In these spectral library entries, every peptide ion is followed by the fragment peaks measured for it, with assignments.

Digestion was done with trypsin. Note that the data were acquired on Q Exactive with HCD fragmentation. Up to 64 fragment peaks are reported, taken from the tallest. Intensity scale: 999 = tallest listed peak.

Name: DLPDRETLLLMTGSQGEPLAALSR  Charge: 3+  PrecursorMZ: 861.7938
183.149 41 int. LP-CO
201.124 99 a(2)+
211.144 30 int. LP
216.098 40 int. SQ
217.137 36 int. LM-CO
229.119 38 b(2)+
233.095 36 int. MT
245.131 50 int. LM
262.151 104 y(2)+
273.119 40 int. GSQ
282.181 28 int. PLA
328.168 30
356.157 37
364.227 106 y(7)++
374.168 50 int. TGSQ
375.236 112 y(3)+
413.227 27
431.191 27
446.272 143 y(4)+
461.736 29 b(8)-H2O++
469.770 33
470.740 70 b(8)++
512.283 40 y(10)-H2O++
517.310 142 y(5)+
527.282 244 b(9)++
583.824 181 b(10)++
630.393 38 y(6)+
634.830 31 y(13)-H2O++
643.841 31 y(13)++
649.346 37 b(11)++
699.868 48 b(12)++
700.364 53 b(12)++ isotope
707.693 67
719.372 31 b(13)-H2O++
727.446 999 y(7)+
825.450 55
827.386 58 b(7)+
856.489 179 y(8)+
864.435 49 b(16)++
912.476 26 a(8)+
913.510 873 y(9)+
938.531 59
940.473 261 b(8)+
1024.545 62 y(10)-NH3+
1025.557 68 a(9)+
1041.570 183 y(10)+
1053.557 591 b(9)+
1061.040 59 b(20)-NH3++
1128.601 182 y(11)+
1138.650 43 a(10)+
1166.641 541 b(10)+
1169.621 37
1178.121 27 y(22)++
1185.621 341 y(12)+
1268.661 41 y(13)-H2O+
1269.668 75
1286.670 262 y(13)+
1297.682 289 b(11)+
1398.729 105 b(12)+
1400.706 51
1417.710 119 y(14)+
1455.746 72 b(13)+
1542.781 56 b(14)+
1856.899 60 b(17)+
Match confidence: very likely, 90%

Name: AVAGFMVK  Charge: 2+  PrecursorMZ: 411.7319
60.045 21
63.602 59
63.606 71
70.066 684
72.082 775 V immonium
74.061 41
84.045 55
84.082 245 K-NH3 immonium
86.092 19
86.097 814
87.056 51
88.040 51
96.773 54
101.071 23
102.056 35
104.053 50 M immonium
110.072 63
118.050 19
120.081 631 F immonium
129.102 246 y(1)-H2O+
130.086 96 y(1)-NH3+
136.076 92
141.066 20
143.118 999 a(2)+
147.113 156 y(1)+
157.098 19
159.077 21
171.113 350 b(2)+
175.119 137
177.102 41 int. GF-CO
185.092 74
194.081 55
199.071 41
200.103 37
201.123 56
205.097 80 int. GF
213.087 42
233.164 47
235.120 84
242.150 39 b(3)+
246.180 82 y(2)+
270.109 50
272.124 22
276.134 120 int. AGF
285.192 67
299.171 20 b(4)+
313.187 45
331.178 72
341.182 22
341.218 56
363.213 23
381.225 83
403.230 19
407.175 89 int. AGFM
478.248 22
484.204 36
504.280 145
506.242 38
511.773 19
569.287 21
581.313 94 y(5)+
617.360 42
652.349 397 y(6)+
674.388 126
Match confidence: very likely, 95%